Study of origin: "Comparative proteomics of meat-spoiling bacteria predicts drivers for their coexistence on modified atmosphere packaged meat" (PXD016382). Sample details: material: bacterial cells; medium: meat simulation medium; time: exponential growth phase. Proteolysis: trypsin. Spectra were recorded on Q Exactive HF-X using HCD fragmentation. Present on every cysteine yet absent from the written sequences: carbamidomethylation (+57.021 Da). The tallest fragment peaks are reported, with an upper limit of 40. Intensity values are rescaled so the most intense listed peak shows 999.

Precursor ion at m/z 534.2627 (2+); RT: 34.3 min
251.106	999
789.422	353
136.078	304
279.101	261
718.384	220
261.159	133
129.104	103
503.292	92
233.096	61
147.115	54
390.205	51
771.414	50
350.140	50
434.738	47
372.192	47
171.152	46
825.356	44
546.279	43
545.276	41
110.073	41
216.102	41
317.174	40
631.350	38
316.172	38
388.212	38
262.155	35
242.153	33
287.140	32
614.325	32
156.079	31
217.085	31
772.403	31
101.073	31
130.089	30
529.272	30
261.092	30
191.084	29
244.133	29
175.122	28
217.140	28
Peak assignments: {"imm(Q)": 101.073, "y1-18": 129.104, "y1-17": 130.089, "imm(Y)": 136.078, "y1": 147.115, "internal SQ": 216.102, "internal QL": 242.153, "y2-17": 244.133, "a2": 251.106, "b2-18": 261.092, "y2": 261.159, "b2": 279.101, "internal ASQ": 287.140, "b3": 350.140, "y3-18": 372.192, "y3": 390.205, "y4": 503.292, "y5-17": 614.325, "y5": 631.350, "y6": 718.384, "y7-18": 771.414, "y7-17": 772.403, "y7": 789.422}
Best candidate: DYASQLENK, confident
Formula: C45H70N12O18
Theoretical neutral mass: 1066.4931 Da
Matched intensity: 82%
Backbone bonds with an ion: 7 of 8
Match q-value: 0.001
Species: Brochothrix thermosphacta
Precursor neutral mass: 1066.511 Da